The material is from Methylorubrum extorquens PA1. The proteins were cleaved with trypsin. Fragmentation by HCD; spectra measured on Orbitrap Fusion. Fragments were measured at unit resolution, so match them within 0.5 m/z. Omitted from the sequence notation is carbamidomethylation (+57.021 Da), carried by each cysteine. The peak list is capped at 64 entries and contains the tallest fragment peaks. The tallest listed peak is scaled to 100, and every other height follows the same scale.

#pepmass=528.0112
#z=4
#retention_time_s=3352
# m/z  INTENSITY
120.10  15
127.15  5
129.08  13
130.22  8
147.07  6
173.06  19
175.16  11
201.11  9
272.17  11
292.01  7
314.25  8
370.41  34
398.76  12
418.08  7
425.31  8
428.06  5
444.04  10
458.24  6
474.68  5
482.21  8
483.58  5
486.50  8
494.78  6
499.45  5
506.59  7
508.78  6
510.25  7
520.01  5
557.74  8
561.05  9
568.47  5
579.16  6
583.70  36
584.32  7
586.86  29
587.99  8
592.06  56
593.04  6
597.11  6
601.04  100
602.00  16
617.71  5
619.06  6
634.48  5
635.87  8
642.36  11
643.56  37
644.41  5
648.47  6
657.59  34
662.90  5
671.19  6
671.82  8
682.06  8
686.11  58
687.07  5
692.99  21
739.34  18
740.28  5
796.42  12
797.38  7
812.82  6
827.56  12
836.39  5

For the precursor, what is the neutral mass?
The expression (m/z − 1.00728) × 4 evaluates to 2108.016 Da.

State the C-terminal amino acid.
The residue is lysine (K).

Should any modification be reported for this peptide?
Modifications to report: none.

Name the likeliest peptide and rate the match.
- RAVMCLREPSLGPCFGMK 99%

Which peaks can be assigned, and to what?
* 601.04 = b10^2
* 686.11 = b12^2
* 592.06 = b10-H2O^2
* 370.41 = y6^2
* 657.59 = b11^2
* 739.34 = y6
* 120.10 = immonium F
* 129.08 = a1 or y1-H2O
* 796.42 = y7
* 398.76 = y7^2
* 642.36 = y5
* 557.74 = b9^2
* 482.21 = y4
* 797.38 = y7+i
* 458.24 = b4
* 147.07 = y1
* 740.28 = y6+i

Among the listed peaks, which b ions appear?
b4, b9, b10, b11 and b12.